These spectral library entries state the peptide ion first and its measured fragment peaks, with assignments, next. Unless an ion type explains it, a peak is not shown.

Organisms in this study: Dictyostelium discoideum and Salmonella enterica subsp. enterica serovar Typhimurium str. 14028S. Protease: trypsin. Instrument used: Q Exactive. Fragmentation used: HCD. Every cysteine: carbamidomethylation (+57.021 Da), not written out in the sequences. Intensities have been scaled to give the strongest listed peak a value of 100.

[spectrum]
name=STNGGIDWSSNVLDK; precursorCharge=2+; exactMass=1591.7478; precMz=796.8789
     Ion m/z    Intensity   assignment
======================================
     129.102           20       y1-H2O
     130.086           15       y1-NH3
     144.076           13    int NG-CO
     147.112           28           y1
     159.091           10   immonium W
     161.092           15           a2
     171.076           17       b2-H2O
     172.071           18       int NG
     189.087           17           b2
     198.086            4   int TN-H2O
     201.122            9    int ID-CO
     216.098            4       int TN
     228.133            9      int GGI
     229.092           38      int NGG
     229.116            8       int ID
     262.139           33           y2
     285.119           13       b3-H2O
     342.176           13     int NGGI
     343.161            6     int GGID
     360.148            5           b4
     375.223           35           y3
     388.179           10     int SSNV
     399.159           11       b5-H2O
     400.146            9       b5-NH3
     417.171            5           b5
     474.290           14           y4
     588.332           12           y5
     675.367           27           y6
     762.396           64           y7
     948.474           53           y8
    1045.483            4       y9-H2O
    1063.502          100           y9
    1176.588           16          y10
    1233.607           16          y11
    1290.626           29          y12
    1404.667            9          y13
ID confidence: almost certain

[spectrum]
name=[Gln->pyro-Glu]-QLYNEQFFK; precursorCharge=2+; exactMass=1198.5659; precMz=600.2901
     Ion m/z    Intensity   assignment
======================================
     120.080           17   immonium F
     129.102           15       y1-H2O
     130.086           12       y1-NH3
     136.075          100   immonium Y
     147.112           25           y1
     197.127           19           a2
     225.122            6           b2
     294.180           18           y2
     372.149            4      int NEQ
     407.154            5      int YNE
     441.246           11           y3
     551.292            4       y4-H2O
     552.281            6       y4-NH3
     569.304            5           y4
     631.269            7           b5
     680.340            7       y5-H2O
     698.347           10           y5
     795.360            8       y6-NH3
     812.391           18           y6
     975.449            3           y7
ID confidence: almost certain

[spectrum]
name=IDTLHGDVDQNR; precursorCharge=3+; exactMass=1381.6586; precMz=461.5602
     Ion m/z    Intensity   assignment
======================================
     101.071            4   immonium Q
     110.071           55   immonium H
     175.119           17           y1
     201.123           12           a2
     229.118            5           b2
     289.162            5           y2
     417.220           20           y3
     467.223           10     int DTLH
     470.714          100        y8^2+
     527.258            5        y9^2+
     532.243            9           y4
     577.777           10       y10^2+
     626.286            9   y11-H2O^2+
     631.314           21           y5
     635.292           43       y11^2+
     746.335            5           y6
     803.362           64           y7
     940.422           16           y8
ID confidence: almost certain